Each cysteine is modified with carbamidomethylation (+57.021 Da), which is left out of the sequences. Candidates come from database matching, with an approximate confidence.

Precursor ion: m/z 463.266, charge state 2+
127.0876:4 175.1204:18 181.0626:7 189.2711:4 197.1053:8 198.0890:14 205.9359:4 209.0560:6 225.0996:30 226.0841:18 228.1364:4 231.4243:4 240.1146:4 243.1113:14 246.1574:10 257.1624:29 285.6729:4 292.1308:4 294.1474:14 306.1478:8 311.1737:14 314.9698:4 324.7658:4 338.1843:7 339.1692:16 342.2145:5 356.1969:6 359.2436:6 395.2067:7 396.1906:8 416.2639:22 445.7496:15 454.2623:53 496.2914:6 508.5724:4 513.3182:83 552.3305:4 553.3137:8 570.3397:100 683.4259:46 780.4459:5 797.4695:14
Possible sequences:
1) QNLGPGLAR | confident
Mods: none
Formula: C39H68N14O12
Calculated mass: 924.5141 Da
Backbone bonds with an ion: 8 of 8
Protein: Dedicator of cytokinesis protein 3 isoform X1 (LOC113502591, A0A7E5WH49)
Taxon: Trichoplusia ni
Fragment matches: 175.1204 (y1 +R) | 246.1574 (y2 +A) | 359.2436 (y3 +L) | 416.2639 (y4 +G) | 513.3182 (y5 +P) | 257.1624 (y5++) | 570.3397 (y6 +G) | 285.6729 (y6++) | 683.4259 (y7 +L) | 342.2145 (y7++) | 797.4695 (y8 +N) | 243.1113 (b2 +QN) | 356.1969 (b3 +L) | 496.2914 (y5-NH3) | 553.3137 (y6-NH3) | 780.4459 (y8-NH3) | 225.0996 (b2-H2O) | 226.0841 (b2-NH3) | 338.1843 (b3-H2O) | 339.1692 (b3-NH3) | 395.2067 (b4-H2O) | 396.1906 (b4-NH3) | 454.2623 (precursor-H2O++) | 228.1364 (NL internal)

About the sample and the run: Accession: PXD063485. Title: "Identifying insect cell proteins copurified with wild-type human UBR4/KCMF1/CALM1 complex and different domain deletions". The analysed material came from Trichoplusia ni. Sample conditions: strain: High Five cells; material: purified recombinant human UBR4/KCMF1/CALM1 complex with copurified insect proteins; extract: HisTrap affinity and size-exclusion purification. Digestion of the proteins employed trypsin. Instrument and fragmentation method: Orbitrap Exploris 480, HCD.